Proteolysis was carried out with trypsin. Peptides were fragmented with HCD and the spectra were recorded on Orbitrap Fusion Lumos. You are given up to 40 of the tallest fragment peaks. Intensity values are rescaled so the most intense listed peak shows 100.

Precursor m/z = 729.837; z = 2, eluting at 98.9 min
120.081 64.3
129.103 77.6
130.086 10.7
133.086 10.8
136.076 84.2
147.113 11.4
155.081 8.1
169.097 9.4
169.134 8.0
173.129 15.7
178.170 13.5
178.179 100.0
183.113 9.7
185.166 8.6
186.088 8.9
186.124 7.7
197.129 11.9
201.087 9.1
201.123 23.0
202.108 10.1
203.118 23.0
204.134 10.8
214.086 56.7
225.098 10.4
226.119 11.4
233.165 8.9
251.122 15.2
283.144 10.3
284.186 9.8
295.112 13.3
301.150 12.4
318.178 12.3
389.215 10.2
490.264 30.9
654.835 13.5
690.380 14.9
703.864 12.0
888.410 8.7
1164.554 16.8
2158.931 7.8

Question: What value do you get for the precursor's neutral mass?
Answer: 1457.659 Da, calculated as (m/z − 1.00728) × 2.

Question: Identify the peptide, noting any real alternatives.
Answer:
#1 FM(ox)LDDMSITANGK [confident, 99%]

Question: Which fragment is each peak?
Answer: 120.081 = imm F, 129.103 = y1-H2O, 130.086 = y1-NH3, 147.113 = y1, 186.124 = y2-H2O, 204.134 = y2, 295.112 = b2, 301.150 = y3-NH3, 318.178 = y3, 389.215 = y4, 490.264 = y5, 690.380 = y7, 1164.554 = y11

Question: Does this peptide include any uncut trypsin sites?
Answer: Zero.